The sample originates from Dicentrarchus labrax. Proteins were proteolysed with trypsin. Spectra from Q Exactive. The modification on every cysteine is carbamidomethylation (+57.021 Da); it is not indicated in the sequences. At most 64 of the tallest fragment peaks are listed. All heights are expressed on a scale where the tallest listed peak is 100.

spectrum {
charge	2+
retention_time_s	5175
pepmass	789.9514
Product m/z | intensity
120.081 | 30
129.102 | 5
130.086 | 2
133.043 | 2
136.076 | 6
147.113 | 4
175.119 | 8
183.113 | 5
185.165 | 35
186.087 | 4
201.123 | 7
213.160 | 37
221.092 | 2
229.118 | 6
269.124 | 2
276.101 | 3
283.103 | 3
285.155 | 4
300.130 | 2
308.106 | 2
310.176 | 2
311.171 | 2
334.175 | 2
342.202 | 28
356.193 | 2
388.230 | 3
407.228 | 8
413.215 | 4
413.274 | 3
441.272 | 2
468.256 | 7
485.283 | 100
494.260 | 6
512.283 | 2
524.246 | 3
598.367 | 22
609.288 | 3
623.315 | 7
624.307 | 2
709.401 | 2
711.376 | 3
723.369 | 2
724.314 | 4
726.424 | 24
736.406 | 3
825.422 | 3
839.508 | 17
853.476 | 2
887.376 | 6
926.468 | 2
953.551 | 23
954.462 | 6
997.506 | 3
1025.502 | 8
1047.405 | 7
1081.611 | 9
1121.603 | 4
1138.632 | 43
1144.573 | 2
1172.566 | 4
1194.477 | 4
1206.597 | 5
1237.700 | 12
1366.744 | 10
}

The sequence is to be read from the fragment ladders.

Precursor m/z = 789.9514, charge = 2+, neutral mass = 1577.888 Da.

y series, C-terminal end first, starting from the mass of water plus a proton (19.018):
y1 175.119: +156.101 = R
y(n) 388.230: +213.111 = possibly G + R, or N + V (order not shown)
y(n) 485.283: +97.053 = P
y(n) 598.367: +113.084 = L/I
y(n) 726.424: +128.057 = Q
y(n) 839.508: +113.084 = L/I
y(n) 953.551: +114.043 = N
y(n) 1081.611: +128.060 = Q
y(n) 1138.632: +57.021 = G
y(n) 1237.700: +99.068 = V
y(n) 1366.744: +129.044 = E
The whole peptide (MH+) lies 212.15 above the last y ion, matching possibly L/I + V (order not shown)

b series read N-terminus first; origin at a proton (1.007):
b2 213.160: +212.153 = possibly L/I + V (order not shown)
b3 342.202: +129.042 = E
b4 441.272: +99.070 = V
b(n) 853.476: +412.204 = an open gap

Combined: <212.153>EVGQNLQLP<213.111>R. These steps give only the mass of each gap. L stands for leucine or isoleucine, which have the same mass.

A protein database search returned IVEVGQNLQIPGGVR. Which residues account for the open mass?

212.153 = IV (calculated 212.152)
213.111 = GGV (calculated 213.111)
Its calculated mass is 1577.889 Da, and the precursor gives 1577.888.

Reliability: secure
Assignments: 485.28: y(5); 1138.63: y(11); 213.16: b(2); 185.17: a(2); 342.20: b(3); 726.42: y(7); 953.55: y(9); 598.37: y(6); 839.51: y(8); 1237.70: y(12); 1366.74: y(13); 1081.61: y(10); 175.12: y(1); 468.26: y(5)-NH3; 201.12: internal-VE-CO; 229.12: internal-VE; 186.09: internal-GQ; 1121.60: y(11)-NH3; 285.16: internal-VGQ; 413.22: internal-GQNL; 388.23: y(4); 413.27: a(4); 356.19: internal-QNL; 709.40: y(7)-NH3; 300.13: internal-GQN; 723.37: b(7)-NH3; 853.48: b(8); 311.17: internal-PGGV; 441.27: b(4)